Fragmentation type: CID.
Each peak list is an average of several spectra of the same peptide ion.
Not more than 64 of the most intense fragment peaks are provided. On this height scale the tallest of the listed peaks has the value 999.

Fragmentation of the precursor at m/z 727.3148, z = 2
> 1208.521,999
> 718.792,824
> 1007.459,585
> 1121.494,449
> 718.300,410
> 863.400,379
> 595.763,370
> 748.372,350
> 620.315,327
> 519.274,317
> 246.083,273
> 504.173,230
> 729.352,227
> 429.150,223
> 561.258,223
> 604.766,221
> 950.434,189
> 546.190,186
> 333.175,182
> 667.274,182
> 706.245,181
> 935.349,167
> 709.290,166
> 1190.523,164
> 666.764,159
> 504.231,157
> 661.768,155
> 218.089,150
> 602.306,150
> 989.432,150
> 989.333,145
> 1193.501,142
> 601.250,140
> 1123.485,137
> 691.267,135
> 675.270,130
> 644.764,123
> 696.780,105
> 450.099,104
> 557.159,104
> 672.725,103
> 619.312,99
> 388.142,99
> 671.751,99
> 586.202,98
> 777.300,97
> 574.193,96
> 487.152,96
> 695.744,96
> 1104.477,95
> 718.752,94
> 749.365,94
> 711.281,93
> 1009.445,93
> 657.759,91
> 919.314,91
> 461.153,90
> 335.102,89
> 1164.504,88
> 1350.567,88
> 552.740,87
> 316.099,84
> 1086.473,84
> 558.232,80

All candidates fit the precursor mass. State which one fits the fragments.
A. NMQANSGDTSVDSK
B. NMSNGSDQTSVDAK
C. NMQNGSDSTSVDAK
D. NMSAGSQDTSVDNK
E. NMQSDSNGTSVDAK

(B)

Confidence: 0.99
Interpreted peaks: y12 1208.521, precursor-17^2 718.792, y10 1007.459, y11 1121.494, precursor-18^2 718.300, y8 863.400, y12-18^2 595.763, y7 748.372, y6 620.315, y5 519.274, b2 246.083, b5 504.173, b4-18 429.150, y11^2 561.258, y12^2 604.766, y9 950.434, y3 333.175, b7 706.245, b9 935.349, y12-18 1190.523, y10^2 504.231, y13-17^2 661.768, a2 218.089, y6-18 602.306, y10-18 989.432, internal GSDQ 388.142, b6-17 574.193, b5-17 487.152, y11-17 1104.477, y7 iso1 749.365, y11-17^2 552.740, b3-17 316.099